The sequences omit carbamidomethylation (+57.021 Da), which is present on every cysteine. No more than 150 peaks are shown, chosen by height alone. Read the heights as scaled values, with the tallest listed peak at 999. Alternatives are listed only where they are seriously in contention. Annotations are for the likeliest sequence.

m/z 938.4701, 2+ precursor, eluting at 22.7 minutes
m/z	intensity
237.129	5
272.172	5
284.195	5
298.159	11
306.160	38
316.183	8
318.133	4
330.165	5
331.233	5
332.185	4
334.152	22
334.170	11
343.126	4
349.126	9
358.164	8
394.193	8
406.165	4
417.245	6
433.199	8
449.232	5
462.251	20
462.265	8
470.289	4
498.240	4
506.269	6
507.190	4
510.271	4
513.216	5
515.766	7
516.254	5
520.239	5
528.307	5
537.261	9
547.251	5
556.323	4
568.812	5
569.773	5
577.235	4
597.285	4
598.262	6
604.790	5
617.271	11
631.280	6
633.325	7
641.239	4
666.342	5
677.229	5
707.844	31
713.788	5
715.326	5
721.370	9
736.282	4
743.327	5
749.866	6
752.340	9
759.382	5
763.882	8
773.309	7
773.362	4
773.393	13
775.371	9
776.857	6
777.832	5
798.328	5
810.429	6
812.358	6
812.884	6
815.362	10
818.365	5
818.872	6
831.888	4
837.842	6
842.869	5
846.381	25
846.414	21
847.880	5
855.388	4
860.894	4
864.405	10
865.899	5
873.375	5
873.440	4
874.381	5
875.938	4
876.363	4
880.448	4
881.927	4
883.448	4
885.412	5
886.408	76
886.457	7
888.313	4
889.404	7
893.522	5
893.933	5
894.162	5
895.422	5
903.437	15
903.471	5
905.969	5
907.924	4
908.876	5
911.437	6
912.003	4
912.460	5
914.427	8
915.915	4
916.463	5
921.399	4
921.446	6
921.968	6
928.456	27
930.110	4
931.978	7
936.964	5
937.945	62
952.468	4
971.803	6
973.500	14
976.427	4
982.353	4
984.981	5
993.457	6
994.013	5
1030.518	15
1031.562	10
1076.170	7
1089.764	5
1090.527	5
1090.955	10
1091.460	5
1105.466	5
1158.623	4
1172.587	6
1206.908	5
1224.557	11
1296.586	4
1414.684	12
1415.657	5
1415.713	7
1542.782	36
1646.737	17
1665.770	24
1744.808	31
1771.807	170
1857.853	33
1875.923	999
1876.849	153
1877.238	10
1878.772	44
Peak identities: {"306.160": "a2", "334.152": "b2", "462.251": "b3", "515.766": "y10++", "520.239": "y4", "633.325": "y5", "707.844": "y14++", "846.414": "b7", "886.408": "b8-NH3", "903.437": "b8", "973.500": "y9", "1030.518": "y10", "1414.684": "y14", "1542.782": "y15", "1875.923": "precursor"}
Call: FWKPGTEGPGVSISEER, probability 90%
Calculated mass: 1874.9163 Da
Precursor mass error: +5.0 ppm
Intensity explained: 50%
Cleavages seen: 6 of 16
Source protein: Probable ATP-dependent RNA helicase DHX35 (Dhx35, A2ACQ1)
Location: 10-26
Organism: Mus musculus
Measured neutral mass: 1874.926 Da

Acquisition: The sample was taken from Mus musculus. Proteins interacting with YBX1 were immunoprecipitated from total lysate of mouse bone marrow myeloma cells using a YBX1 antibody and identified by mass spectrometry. Sample conditions: material: bone marrow myeloma cells; treatment: immunoprecipitation with anti-YBX1 antibody; extract: YBX1 immunoprecipitate, in-gel trypsin digest. Digestion: trypsin. The instrument was Q Exactive HF, and the fragmentation method was CID.